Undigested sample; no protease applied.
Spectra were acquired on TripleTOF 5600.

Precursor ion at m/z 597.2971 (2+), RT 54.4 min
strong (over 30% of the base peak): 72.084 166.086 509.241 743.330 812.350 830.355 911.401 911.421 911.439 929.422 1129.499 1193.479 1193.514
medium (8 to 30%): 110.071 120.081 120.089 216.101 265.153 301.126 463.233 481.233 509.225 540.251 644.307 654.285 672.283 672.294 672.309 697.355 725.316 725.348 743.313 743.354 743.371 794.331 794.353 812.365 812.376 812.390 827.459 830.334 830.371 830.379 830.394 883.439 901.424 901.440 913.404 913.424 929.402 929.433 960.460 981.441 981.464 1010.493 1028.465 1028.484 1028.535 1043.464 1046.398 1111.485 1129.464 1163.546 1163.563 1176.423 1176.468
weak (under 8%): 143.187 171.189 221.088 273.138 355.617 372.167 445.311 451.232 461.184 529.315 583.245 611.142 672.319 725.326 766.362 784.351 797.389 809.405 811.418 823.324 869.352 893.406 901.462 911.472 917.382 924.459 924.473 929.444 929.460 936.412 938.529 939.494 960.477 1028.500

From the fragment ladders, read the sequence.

The precursor ion at m/z 597.2971 carries charge 2+, so its neutral mass is 1192.580 Da.

For the b series, read from the N-terminus and start from a proton (1.007):
b 372.167: +371.160 = a gap of unknown composition
b 509.241: +137.074 = H
b 672.294: +163.053 = Y
b 743.330: +71.036 = A
b 830.371: +87.041 = S
b 929.433: +99.062 = V
b 1028.500: +99.067 = V
Subtracting water and the last b ion from MH+: 147.08 = F

What the steps support is {371.160}HYASVVF; they leave the rest open.

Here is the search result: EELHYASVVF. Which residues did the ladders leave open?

EEL accounts for the 371.160 gap (calc. 371.169).
Whole peptide: calculated 1192.576 Da, measured 1192.580.

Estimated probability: 99%
Fragment ions: 166.086 (y(1)) | 911.421 (b(8)-H2O) | 812.350 (b(7)-H2O) | 743.330 (b(6)) | 509.241 (b(4)) | 120.081 (Imm-F) | 901.440 (a(8)) | 265.153 (y(2)) | 929.433 (b(8)) | 672.294 (b(5)) | 110.071 (Imm-H) | 1010.493 (b(9)-H2O) | 481.233 (a(4)) | 830.371 (b(7)) | 644.307 (a(5)) | 654.285 (b(5)-H2O) | 1028.500 (b(9)) | 372.167 (b(3)) | 725.326 (b(6)-H2O)